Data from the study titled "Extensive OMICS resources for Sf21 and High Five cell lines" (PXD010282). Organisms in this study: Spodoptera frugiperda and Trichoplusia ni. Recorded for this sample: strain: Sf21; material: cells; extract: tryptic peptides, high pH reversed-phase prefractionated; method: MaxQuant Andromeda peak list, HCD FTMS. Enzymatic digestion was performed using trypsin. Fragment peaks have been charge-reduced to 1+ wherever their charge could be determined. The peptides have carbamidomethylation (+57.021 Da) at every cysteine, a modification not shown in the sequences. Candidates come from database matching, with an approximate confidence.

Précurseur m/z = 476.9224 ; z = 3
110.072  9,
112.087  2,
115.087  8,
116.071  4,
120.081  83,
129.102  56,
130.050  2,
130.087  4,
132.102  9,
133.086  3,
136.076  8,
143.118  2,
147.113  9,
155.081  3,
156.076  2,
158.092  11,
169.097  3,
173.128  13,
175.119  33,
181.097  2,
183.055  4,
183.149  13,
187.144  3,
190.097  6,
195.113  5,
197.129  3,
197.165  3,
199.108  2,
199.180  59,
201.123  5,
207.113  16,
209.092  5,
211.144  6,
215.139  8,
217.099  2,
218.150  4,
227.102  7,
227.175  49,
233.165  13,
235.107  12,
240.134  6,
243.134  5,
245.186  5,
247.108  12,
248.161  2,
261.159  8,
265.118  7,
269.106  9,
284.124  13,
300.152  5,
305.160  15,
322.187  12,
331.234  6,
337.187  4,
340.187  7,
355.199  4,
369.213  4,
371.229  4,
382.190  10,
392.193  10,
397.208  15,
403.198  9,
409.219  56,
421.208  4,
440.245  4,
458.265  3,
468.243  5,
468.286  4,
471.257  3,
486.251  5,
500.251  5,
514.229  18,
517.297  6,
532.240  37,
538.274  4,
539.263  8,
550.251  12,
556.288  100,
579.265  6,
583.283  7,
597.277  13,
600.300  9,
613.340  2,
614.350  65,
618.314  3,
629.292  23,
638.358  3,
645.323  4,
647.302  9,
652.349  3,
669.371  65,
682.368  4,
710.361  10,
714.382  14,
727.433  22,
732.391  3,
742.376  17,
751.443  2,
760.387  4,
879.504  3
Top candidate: EYKEPILFSFR, probability 98%
Modifications: none
Monoisotopic mass: 1427.7449 Da
Mass error: +0.3 ppm
Share of listed intensity explained: 61%
Bond coverage: 8 of 10
Labelled peaks: 112.087 is R-NH3 immonium, 120.081 is F immonium, 136.076 is Y immonium, 158.092 is y1-NH3, 175.119 is y1, 183.149 is PI-CO internal, 199.108 is EP-CO internal, 199.180 is IL-CO internal, 207.113 is FS-CO internal, 209.092 is EP-H2O internal, 211.144 is PI internal, 217.099 is FS-H2O internal, 227.102 is EP internal, 227.175 is IL internal, 233.165 is LF-CO internal, 235.107 is FS internal, 261.159 is LF internal, 265.118 is a2, 305.160 is y2-NH3, 322.187 is y2, 337.187 is KEP-H2O internal, 340.187 is EPI internal, 355.199 is KEP internal, 392.193 is y3-NH3, 403.198 is b3-H2O, 409.219 is y3, 421.208 is b3, 532.240 is b4-H2O, 538.274 is y4-H2O, 539.263 is y4-NH3, 550.251 is b4, 556.288 is y4, 629.292 is b5-H2O, 647.302 is b5, 652.349 is y5-NH3, 669.371 is y5, 732.391 is a6, 742.376 is b6-H2O, 760.387 is b6, 879.504 is y7